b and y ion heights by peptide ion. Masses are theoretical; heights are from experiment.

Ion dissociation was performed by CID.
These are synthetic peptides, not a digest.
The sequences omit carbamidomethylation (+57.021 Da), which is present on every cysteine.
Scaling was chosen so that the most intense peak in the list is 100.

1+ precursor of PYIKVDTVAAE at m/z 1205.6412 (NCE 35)
{"mz": 374.207, "int": 1} [b3]; {"mz": 502.302, "int": 4} [b4]; {"mz": 601.371, "int": 9} [b5]; {"mz": 716.398, "int": 14} [b6]; {"mz": 817.445, "int": 11} [b7]; {"mz": 832.441, "int": 6} [y8]; {"mz": 916.514, "int": 100} [b8]; {"mz": 945.525, "int": 3} [y9]; {"mz": 987.551, "int": 57} [b9]; {"mz": 1058.588, "int": 94} [b10]

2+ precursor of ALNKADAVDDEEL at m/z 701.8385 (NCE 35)
{"mz": 261.145, "int": 3} [y2]; {"mz": 299.171, "int": 2} [b3]; {"mz": 342.687, "int": 2} [b7 2+]; {"mz": 390.187, "int": 3} [y3]; {"mz": 427.266, "int": 6} [b4]; {"mz": 449.735, "int": 2} [b9 2+]; {"mz": 498.303, "int": 9} [b5]; {"mz": 505.214, "int": 3} [y4]; {"mz": 507.249, "int": 5} [b10 2+]; {"mz": 571.770, "int": 18} [b11 2+]
{"mz": 609.778, "int": 5} [y11 2+]; {"mz": 613.330, "int": 76} [b6]; {"mz": 620.241, "int": 48} [y5]; {"mz": 636.291, "int": 38} [b12 2+]; {"mz": 666.320, "int": 8} [y12 2+]; {"mz": 684.367, "int": 63} [b7]; {"mz": 719.309, "int": 10} [y6]; {"mz": 783.436, "int": 100} [b8]; {"mz": 790.346, "int": 10} [y7]; {"mz": 898.463, "int": 18} [b9]
{"mz": 905.373, "int": 6} [y8]; {"mz": 976.411, "int": 5} [y9]; {"mz": 1013.490, "int": 12} [b10]; {"mz": 1104.505, "int": 3} [y10]; {"mz": 1142.532, "int": 20} [b11]; {"mz": 1218.548, "int": 4} [y11]; {"mz": 1271.575, "int": 3} [b12]

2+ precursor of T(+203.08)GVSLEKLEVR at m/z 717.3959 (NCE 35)
{"mz": 274.187, "int": 100} [y2]; {"mz": 322.708, "int": 2} [y5 2+]; {"mz": 387.229, "int": 1} [y6 2+]; {"mz": 403.230, "int": 17} [y3]; {"mz": 459.743, "int": 2} [b7 2+]; {"mz": 461.224, "int": 10} [b3]; {"mz": 487.287, "int": 29} [y8 2+]; {"mz": 516.314, "int": 25} [y4]; {"mz": 536.822, "int": 18} [y9 2+]; {"mz": 565.332, "int": 6} [y10 2+]
{"mz": 580.806, "int": 1} [b9 2+]; {"mz": 644.409, "int": 34} [y5]; {"mz": 661.340, "int": 4} [b5]; {"mz": 773.452, "int": 33} [y6]; {"mz": 790.383, "int": 2} [b6]; {"mz": 886.536, "int": 20} [y7]; {"mz": 918.478, "int": 2} [b7]; {"mz": 973.568, "int": 82} [y8]; {"mz": 1031.562, "int": 3} [b8]; {"mz": 1072.636, "int": 2} [y9]
{"mz": 1160.604, "int": 42} [b9]; {"mz": 1259.673, "int": 3} [b10]

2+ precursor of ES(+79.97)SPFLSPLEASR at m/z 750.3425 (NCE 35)
{"mz": 262.151, "int": 3} [y2]; {"mz": 297.048, "int": 2} [b2]; {"mz": 333.188, "int": 7} [y3]; {"mz": 384.080, "int": 3} [b3]; {"mz": 462.231, "int": 6} [y4]; {"mz": 510.280, "int": 1} [y9 2+]; {"mz": 558.806, "int": 9} [y10 2+]; {"mz": 575.315, "int": 2} [y5]; {"mz": 602.322, "int": 2} [y11 2+]; {"mz": 628.201, "int": 7} [b5]
{"mz": 672.367, "int": 56} [y6]; {"mz": 685.821, "int": 5} [y12 2+]; {"mz": 741.286, "int": 26} [b6]; {"mz": 759.400, "int": 100} [y7]; {"mz": 828.318, "int": 2} [b7]; {"mz": 872.484, "int": 15} [y8]; {"mz": 925.370, "int": 2} [b8]; {"mz": 1019.552, "int": 2} [y9]; {"mz": 1116.605, "int": 9} [y10]; {"mz": 1167.497, "int": 1} [b10]

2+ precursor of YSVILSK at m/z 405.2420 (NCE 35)
{"mz": 147.113, "int": 3} [y1]; {"mz": 234.145, "int": 17} [y2]; {"mz": 251.103, "int": 28} [b2]; {"mz": 280.194, "int": 1} [y5 2+]; {"mz": 347.229, "int": 20} [y3]; {"mz": 350.171, "int": 5} [b3]; {"mz": 460.313, "int": 100} [y4]; {"mz": 463.255, "int": 6} [b4]; {"mz": 559.381, "int": 80} [y5]; {"mz": 576.339, "int": 2} [b5]
{"mz": 646.413, "int": 47} [y6]; {"mz": 663.371, "int": 2} [b6]

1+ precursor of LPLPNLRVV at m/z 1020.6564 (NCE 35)
{"mz": 324.228, "int": 4} [b3]; {"mz": 373.256, "int": 4} [y3]; {"mz": 421.281, "int": 4} [b4]; {"mz": 486.340, "int": 12} [y4]; {"mz": 535.324, "int": 27} [b5]; {"mz": 600.383, "int": 3} [y5]; {"mz": 648.408, "int": 17} [b6]; {"mz": 697.436, "int": 52} [y6]; {"mz": 804.509, "int": 100} [b7]; {"mz": 810.520, "int": 14} [y7]
{"mz": 903.577, "int": 45} [b8]; {"mz": 907.572, "int": 10} [y8]

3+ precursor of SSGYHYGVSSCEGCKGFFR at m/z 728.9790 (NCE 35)
{"mz": 322.187, "int": 2} [y2]; {"mz": 395.156, "int": 4} [b4]; {"mz": 407.705, "int": 3} [y6 2+]; {"mz": 426.188, "int": 1} [b8 2+]; {"mz": 436.216, "int": 14} [y7 2+]; {"mz": 469.256, "int": 6} [y3]; {"mz": 500.737, "int": 2} [y8 2+]; {"mz": 513.220, "int": 3} [b10 2+]; {"mz": 526.277, "int": 28} [y4]; {"mz": 532.215, "int": 15} [b5]
{"mz": 580.752, "int": 7} [y9 2+]; {"mz": 593.235, "int": 2} [b11 2+]; {"mz": 624.268, "int": 9} [y10 2+]; {"mz": 654.372, "int": 19} [y5]; {"mz": 657.756, "int": 3} [b12 2+]; {"mz": 667.784, "int": 25} [y11 2+]; {"mz": 686.267, "int": 15} [b13 2+]; {"mz": 695.278, "int": 22} [b6]; {"mz": 717.319, "int": 70} [y12 2+]; {"mz": 745.829, "int": 74} [y13 2+]
{"mz": 752.300, "int": 5} [b7]; {"mz": 766.282, "int": 1} [b14 2+]; {"mz": 814.403, "int": 6} [y6]; {"mz": 827.361, "int": 100} [y14 2+]; {"mz": 830.330, "int": 5} [b15 2+]; {"mz": 851.368, "int": 13} [b8]; {"mz": 858.841, "int": 2} [b16 2+]; {"mz": 871.424, "int": 21} [y7]; {"mz": 895.891, "int": 58} [y15 2+]; {"mz": 932.375, "int": 3} [b17 2+]
{"mz": 938.400, "int": 5} [b9]; {"mz": 977.422, "int": 5} [y16 2+]; {"mz": 1000.467, "int": 9} [y8]; {"mz": 1005.933, "int": 27} [y17 2+]; {"mz": 1025.432, "int": 4} [b10]; {"mz": 1049.449, "int": 2} [y18 2+]; {"mz": 1160.498, "int": 5} [y9]; {"mz": 1185.463, "int": 2} [b11]; {"mz": 1247.530, "int": 2} [y10]; {"mz": 1314.505, "int": 7} [b12]
{"mz": 1334.562, "int": 3} [y11]; {"mz": 1371.527, "int": 2} [b13]; {"mz": 1531.558, "int": 3} [b14]